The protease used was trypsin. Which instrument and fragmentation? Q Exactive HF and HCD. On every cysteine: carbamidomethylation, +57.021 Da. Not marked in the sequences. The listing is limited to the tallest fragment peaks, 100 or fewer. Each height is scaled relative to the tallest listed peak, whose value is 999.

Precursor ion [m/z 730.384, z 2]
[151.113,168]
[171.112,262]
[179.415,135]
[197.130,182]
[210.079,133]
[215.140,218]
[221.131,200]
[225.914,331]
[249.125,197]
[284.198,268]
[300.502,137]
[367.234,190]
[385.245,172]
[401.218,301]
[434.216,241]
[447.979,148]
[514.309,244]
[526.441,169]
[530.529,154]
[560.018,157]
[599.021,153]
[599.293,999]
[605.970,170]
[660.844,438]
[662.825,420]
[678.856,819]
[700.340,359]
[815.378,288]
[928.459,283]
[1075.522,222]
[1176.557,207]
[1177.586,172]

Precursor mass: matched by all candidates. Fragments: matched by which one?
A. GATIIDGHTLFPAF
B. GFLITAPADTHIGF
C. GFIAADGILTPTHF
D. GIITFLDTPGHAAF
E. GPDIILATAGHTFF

GIITFLDTPGHAAF, choice D. Matching b and y ions: 0 for A, 1 for B, 0 for C, 9 for D and 0 for E.

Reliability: very high, 99%
Peak identities: 599.293 [y6], 700.340 [y7], 815.378 [y8], 928.459 [y9], 284.198 [b3], 171.112 [b2], 514.309 [b5-H2O], 434.216 [internal PGHAA], 1075.522 [y10], 215.140 [internal IT], 1176.557 [y11], 221.131 [internal TF-CO], 249.125 [internal TF], 367.234 [b4-H2O], 197.130 [internal IT-H2O], 385.245 [b4]